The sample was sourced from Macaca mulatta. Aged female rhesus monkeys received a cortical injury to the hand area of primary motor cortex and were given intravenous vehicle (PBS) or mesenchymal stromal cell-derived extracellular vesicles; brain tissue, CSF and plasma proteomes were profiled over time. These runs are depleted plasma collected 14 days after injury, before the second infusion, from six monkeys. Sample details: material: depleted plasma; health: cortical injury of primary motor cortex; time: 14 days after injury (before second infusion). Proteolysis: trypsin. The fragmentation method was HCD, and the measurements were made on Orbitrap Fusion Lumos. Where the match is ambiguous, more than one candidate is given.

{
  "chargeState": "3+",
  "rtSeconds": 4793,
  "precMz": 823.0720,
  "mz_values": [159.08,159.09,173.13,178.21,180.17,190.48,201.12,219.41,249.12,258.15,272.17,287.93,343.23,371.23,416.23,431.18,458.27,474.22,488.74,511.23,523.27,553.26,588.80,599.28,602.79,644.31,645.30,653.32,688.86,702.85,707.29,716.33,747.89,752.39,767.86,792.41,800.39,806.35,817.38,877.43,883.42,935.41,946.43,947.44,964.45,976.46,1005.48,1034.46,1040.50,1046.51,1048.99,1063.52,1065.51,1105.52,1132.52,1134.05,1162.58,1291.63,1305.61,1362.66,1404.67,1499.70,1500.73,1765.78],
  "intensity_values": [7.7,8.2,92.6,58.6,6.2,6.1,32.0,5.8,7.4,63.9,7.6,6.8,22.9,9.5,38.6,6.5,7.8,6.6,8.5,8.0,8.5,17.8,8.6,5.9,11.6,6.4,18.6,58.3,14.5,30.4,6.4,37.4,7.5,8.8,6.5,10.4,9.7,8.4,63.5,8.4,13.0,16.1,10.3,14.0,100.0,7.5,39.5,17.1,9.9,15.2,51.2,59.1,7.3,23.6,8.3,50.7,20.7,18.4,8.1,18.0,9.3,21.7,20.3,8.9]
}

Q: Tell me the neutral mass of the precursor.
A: It comes to 2466.194 Da, via (m/z − 1.00728) × 3.

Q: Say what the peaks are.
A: 272.17 y(2) | 416.23 y(4) | 645.30 y(6) | 716.33 y(7) | 817.38 y(8) | 964.45 y(9) | 1063.52 y(10) | 1162.58 y(11) | 1291.63 y(12) | 1362.66 y(13) | 883.42 y(16)++ | 1005.48 y(18)++ | 1048.99 y(19)++ | 1134.05 y(21)++ | 201.12 b(2) | 258.15 b(3) | 371.23 b(4) | 458.27 b(5) | 588.80 b(11)++ | 1305.61 b(12) | 653.32 b(12)++ | 702.85 b(13)++ | 752.39 b(14)++ | 946.43 y(9)-H2O | 474.22 y(9)-NH3++ | 644.31 b(12)-H2O++ | 173.13 a(2) | 343.23 a(4) | 249.12 int. FT | 511.23 int. PFHE

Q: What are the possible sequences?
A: SLGISPFHEHAEVVFTANDSGPR [99%]

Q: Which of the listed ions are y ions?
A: y2, y4, y6, y7, y8, y9, y10, y11, y12, y13, y16, y18, y19 and y21.

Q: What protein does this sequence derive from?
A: Transthyretin (TTR, A0A5F8AU90), residues 103 to 125; number of other genes with the same peptide: 1.